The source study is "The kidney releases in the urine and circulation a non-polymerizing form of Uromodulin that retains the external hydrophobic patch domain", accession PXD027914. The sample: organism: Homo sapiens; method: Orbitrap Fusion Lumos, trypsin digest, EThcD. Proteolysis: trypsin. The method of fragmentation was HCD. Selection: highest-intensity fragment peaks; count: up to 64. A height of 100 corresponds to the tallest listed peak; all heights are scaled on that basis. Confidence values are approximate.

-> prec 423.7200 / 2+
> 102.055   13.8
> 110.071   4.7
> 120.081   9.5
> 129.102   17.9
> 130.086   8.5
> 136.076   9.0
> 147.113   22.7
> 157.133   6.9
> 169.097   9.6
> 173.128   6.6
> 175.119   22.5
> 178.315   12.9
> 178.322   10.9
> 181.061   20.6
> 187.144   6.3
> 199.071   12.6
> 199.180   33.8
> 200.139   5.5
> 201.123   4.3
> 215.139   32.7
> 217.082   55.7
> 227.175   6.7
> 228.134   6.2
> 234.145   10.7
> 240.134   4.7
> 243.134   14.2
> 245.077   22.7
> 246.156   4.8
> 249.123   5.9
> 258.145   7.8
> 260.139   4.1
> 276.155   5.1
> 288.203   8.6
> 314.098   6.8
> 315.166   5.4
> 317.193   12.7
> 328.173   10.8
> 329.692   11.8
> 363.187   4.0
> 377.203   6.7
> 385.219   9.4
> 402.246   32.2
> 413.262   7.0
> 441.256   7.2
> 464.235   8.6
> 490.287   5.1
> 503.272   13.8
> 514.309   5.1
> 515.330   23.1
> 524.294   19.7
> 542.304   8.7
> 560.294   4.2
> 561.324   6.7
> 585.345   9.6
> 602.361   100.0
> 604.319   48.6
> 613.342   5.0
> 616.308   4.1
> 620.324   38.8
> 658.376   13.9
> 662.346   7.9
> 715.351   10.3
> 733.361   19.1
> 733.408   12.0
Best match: DESINIR (confidence 75%) / DESLNIR (confidence 25%)
The I/L forms fit the peaks equally well.
Fragment matches for the first candidate:
102.055	Imm-E
175.119	y1
217.082	a2
245.077	b2
288.203	y2
314.098	b3-18
315.166	SIN internal
385.219	y3-17
402.246	y3
515.330	y4
602.361	y5
Likely interfering peptide: RGGGLTAPALTEK/3 at m/z 424.24, with y1 147.113, y2 276.155, b4 328.173, y3 377.203, b5 441.256, y4 490.287, b6 542.304, y5 561.324, b7 613.342, y6 658.376